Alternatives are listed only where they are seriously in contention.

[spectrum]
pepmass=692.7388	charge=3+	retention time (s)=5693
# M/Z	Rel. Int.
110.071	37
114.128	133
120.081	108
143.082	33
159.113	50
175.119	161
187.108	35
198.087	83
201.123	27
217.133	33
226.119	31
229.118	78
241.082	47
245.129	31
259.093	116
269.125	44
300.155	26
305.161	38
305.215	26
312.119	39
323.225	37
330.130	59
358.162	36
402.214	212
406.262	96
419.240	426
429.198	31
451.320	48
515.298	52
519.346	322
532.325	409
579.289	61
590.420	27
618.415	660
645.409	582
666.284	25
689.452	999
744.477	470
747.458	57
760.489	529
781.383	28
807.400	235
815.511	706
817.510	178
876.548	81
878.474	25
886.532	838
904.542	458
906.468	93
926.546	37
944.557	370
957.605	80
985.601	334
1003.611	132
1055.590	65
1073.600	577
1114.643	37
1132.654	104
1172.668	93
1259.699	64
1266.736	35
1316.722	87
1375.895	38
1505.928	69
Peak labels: 689.452 b(4), 886.532 b(7)-18, 815.511 y(7), 618.415 b(3), 645.409 y(5), 1073.600 y(9), 760.489 b(5), 744.477 y(6), 904.542 b(7), 419.240 y(3), 532.325 y(4), 944.557 y(8), 985.601 b(8)-18, 519.346 b(2), 402.214 y(3)-17, 817.510 b(6), 175.119 y(1), 1003.611 b(8), 259.093 int EE, 120.081 imm F, 1132.654 b(9), 406.262 b(1), 1172.668 y(10), 1316.722 y(12), 876.548 a(7), 229.118 int VE, 1055.590 y(9)-18, 1259.699 y(11), 330.130 int EEA, 515.298 y(4)-17, 159.113 int SV-28, 241.082 int EE-18, 312.119 int EEA-18, 305.161 y(2)-17, 1114.643 b(9)-18, 926.546 y(8)-18, 358.162 int VEE, 187.108 int SV, 217.133 int PF-28, 143.082 int AA, 245.129 int PF, 429.198 int VEEA, 590.420 a(3), 201.123 int VE-28, 305.215 cleaved tag, 300.155 int EAV
Candidate: [TMTpro]-TIVAAGSVEEAVILPFR
Conf.: very high, 99%
PTMs: a TMTpro tag on the N-terminus; Theoretical neutral mass: 2075.1951 Da; Precursor mass error: -0.3 ppm; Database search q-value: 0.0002; Measured neutral mass: 2075.195 Da; Stretches of unproven order: P15-F16

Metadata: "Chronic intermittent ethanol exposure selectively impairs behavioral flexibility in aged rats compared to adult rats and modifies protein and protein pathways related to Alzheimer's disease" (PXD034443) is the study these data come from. Sample origin: Rattus norvegicus. Sample details: material: hippocampus; time: aged (70 weeks old at start); tmt mix: ethanol gavage and water gavage rats; fraction: 7. The digest was prepared with trypsin. The mass spectrometer was Q Exactive HF.